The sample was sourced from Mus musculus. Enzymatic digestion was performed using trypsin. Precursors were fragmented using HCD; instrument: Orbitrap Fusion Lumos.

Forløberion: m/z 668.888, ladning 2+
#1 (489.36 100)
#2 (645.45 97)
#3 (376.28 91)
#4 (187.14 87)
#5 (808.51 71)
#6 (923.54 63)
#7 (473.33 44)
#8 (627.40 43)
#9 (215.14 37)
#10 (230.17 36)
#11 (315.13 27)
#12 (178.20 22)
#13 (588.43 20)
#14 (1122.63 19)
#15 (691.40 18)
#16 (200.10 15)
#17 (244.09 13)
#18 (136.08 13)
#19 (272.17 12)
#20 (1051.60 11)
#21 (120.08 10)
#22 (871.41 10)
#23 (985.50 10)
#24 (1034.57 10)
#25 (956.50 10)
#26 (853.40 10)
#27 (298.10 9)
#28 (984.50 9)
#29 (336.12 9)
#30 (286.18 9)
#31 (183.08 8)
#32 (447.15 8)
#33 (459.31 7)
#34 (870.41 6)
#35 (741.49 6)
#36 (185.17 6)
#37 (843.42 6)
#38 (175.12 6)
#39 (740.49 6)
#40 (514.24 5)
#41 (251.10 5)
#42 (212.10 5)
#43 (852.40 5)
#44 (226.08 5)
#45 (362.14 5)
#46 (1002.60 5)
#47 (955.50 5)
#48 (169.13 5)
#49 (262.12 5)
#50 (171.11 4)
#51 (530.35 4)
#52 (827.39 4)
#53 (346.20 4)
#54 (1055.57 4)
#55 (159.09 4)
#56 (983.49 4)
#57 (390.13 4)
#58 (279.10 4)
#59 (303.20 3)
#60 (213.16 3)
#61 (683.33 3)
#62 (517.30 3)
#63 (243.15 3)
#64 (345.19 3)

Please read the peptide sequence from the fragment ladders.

With a charge of 2+, the precursor at m/z 668.888 amounts to 1335.761 Da as a neutral molecule.

We read the y series from the C-terminus, starting from water plus a proton (19.018):
y1 376.28: +357.26 = K(+229.16)
y2 489.36: +113.08 = L/I
y3 588.43: +99.07 = V
y4 645.45: +57.02 = G
y5 808.51: +163.06 = Y
y6 923.54: +115.03 = D
y7 1051.60: +128.06 = Q
y8 1122.63: +71.03 = A
Final y -> MH+: 214.14 = a gap that could be L/I + T

Starting from a proton (1.007), the b series reads from the N-terminus:
b2 215.14: +214.13 = a gap that could be L/I + T
b3 286.18: +71.04 = A

That gives [214.13 Da]AQDYGVLK[TMT6plex]; these steps do not settle the rest. Any L could be I.

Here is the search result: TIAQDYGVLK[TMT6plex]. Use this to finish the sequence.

214.13 = TI (calculated 214.132)
The peptide's calculated mass is 1335.760 Da.

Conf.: 0.99
Annotated peaks: 136.08 imm(Y); 185.17 internal VL-CO; 187.14 a2; 200.10 internal AQ; 213.16 internal VL; 215.14 b2; 230.17 intact tag; 244.09 internal QD; 251.10 internal DY-CO; 279.10 internal DY; 286.18 b3; 315.13 internal AQD; 336.12 internal DYG; 376.28 y1; 489.36 y2; 517.30 y7-H2O^2+; 588.43 y3; 645.45 y4; 808.51 y5; 923.54 y6; 1034.57 y7-NH3; 1051.60 y7; 1122.63 y8